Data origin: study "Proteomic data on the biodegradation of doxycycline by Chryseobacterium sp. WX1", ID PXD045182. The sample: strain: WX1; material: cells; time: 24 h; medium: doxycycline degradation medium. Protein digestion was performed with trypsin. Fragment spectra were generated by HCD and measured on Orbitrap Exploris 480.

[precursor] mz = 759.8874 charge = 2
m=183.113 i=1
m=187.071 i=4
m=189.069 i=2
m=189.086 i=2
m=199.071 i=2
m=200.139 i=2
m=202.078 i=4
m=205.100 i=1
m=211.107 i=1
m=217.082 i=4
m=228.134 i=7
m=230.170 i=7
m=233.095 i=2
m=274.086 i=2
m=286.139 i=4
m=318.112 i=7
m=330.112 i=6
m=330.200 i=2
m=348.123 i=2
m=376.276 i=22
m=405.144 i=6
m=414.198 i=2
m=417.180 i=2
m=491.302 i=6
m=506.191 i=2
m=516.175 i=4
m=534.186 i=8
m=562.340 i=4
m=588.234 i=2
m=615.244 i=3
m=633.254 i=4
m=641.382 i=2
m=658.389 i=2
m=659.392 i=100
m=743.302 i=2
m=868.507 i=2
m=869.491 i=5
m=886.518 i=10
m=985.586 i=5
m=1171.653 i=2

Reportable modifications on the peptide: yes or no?
Yes (a TMT 6/10/11-plex tag on K12).

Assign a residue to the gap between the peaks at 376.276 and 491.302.
The spacing comes out at 115.026. That corresponds to aspartate (D), residue mass 115.027.

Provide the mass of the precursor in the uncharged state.
1517.760 Da, where the mass equals 2 times (m/z − 1.00728).

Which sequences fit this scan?
DTMGEVQVPADK(tmt), 99%

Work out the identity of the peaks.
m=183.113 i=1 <?>
m=187.071 i=4 <int(GE)>
m=189.069 i=2 <int(MG)>
m=189.086 i=2 <a2>
m=199.071 i=2 <b2-H2O>
m=200.139 i=2 <int(VQ-CO)>
m=202.078 i=4 <?>
m=205.100 i=1 <int(TM-CO)>
m=211.107 i=1 <?>
m=217.082 i=4 <b2>
m=228.134 i=7 <int(VQ)>
m=230.170 i=7 <cleaved tag>
m=233.095 i=2 <int(TM)>
m=274.086 i=2 <?>
m=286.139 i=4 <int(GEV)>
m=318.112 i=7 <int(MGE)>
m=330.112 i=6 <b3-H2O>
m=330.200 i=2 <?>
m=348.123 i=2 <b3>
m=376.276 i=22 <y1>
m=405.144 i=6 <b4>
m=414.198 i=2 <int(GEVQ)>
m=417.180 i=2 <int(MGEV)>
m=491.302 i=6 <y2>
m=506.191 i=2 <a5>
m=516.175 i=4 <b5-H2O>
m=534.186 i=8 <b5>
m=562.340 i=4 <y3>
m=588.234 i=2 <?>
m=615.244 i=3 <b6-H2O>
m=633.254 i=4 <b6>
m=641.382 i=2 <y4-H2O>
m=658.389 i=2 <?>
m=659.392 i=100 <y4>
m=743.302 i=2 <b7-H2O>
m=868.507 i=2 <y6-H2O>
m=869.491 i=5 <y6-NH3>
m=886.518 i=10 <y6>
m=985.586 i=5 <y7>
m=1171.653 i=2 <y9>